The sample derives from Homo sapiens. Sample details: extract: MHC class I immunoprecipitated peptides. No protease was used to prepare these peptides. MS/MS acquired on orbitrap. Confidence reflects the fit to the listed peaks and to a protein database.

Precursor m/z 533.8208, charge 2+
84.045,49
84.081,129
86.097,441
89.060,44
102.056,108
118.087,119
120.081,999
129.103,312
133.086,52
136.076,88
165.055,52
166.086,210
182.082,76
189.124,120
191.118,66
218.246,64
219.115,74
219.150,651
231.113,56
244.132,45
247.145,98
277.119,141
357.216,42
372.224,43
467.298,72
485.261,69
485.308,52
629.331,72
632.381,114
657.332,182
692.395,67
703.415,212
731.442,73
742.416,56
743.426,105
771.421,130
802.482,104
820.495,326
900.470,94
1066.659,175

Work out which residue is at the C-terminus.
V, that is, valine.

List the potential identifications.
FVKDKIFAV
Estimated confidence: high

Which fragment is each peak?
84.081: imm(K-NH3) | 86.097: imm(L/I) | 118.087: y(1) | 120.081: imm(F) | 189.124: y(2) | 191.118: int. FA-CO | 219.115: int. FA | 219.150: a(2) | 244.132: int. KD | 247.145: b(2) | 357.216: int. DKI | 372.224: int. KDK | 485.308: int. KDKI | 692.395: y(6) | 731.442: b(6) | 802.482: y(7)-H2O | 820.495: y(7)

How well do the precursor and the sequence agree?
Calculation gives m/z 533.8184, hence an error of +4.5 ppm.

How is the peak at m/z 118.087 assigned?
Peak at m/z 118.087, assigned y(1): the last residue (V), charge 1+.